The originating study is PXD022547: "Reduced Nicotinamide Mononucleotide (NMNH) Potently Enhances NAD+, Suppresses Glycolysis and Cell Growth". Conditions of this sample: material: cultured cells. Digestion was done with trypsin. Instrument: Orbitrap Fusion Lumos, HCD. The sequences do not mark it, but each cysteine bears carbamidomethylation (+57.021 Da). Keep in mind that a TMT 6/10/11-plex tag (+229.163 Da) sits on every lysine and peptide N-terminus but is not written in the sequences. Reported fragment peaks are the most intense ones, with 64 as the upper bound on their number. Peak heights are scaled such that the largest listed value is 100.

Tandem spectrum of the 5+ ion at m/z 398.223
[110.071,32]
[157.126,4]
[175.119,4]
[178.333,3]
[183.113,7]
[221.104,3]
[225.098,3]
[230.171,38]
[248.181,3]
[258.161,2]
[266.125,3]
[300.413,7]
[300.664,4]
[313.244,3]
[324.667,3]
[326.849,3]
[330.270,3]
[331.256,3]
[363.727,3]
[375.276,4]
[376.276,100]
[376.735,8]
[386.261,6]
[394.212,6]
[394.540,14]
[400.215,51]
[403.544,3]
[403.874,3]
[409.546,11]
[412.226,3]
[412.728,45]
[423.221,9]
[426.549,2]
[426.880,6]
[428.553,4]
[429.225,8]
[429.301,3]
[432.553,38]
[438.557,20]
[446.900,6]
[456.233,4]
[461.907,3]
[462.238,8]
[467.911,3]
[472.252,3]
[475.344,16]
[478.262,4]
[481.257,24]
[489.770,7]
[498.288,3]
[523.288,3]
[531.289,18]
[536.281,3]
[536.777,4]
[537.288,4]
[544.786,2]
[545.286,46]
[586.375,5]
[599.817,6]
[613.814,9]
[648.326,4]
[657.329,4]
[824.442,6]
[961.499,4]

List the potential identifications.
1. ERPPDHQHSAQVK - confident

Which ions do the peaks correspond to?
y(1) = 376.276; y(2) = 475.344; b(2)(2+) = 258.161; b(5) = 824.442; b(5)(2+) = 412.728; b(6) = 961.499; b(6)(2+) = 481.257; b(7)(2+) = 545.286; b(8)(2+) = 613.814; b(8)(3+) = 409.546; b(9)(2+) = 657.329; b(9)(3+) = 438.557; b(10)(3+) = 462.238; y(3)-NH3 = 586.375; b(2)-NH3 = 498.288; b(6)-H2O(2+) = 472.252; b(7)-H2O(2+) = 536.281; b(7)-NH3(2+) = 536.777; b(9)-H2O(2+) = 648.326; internal HS = 225.098; internal HQ = 266.125; imm H = 110.071; intact tag = 230.171

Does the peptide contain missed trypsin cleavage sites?
No missed sites.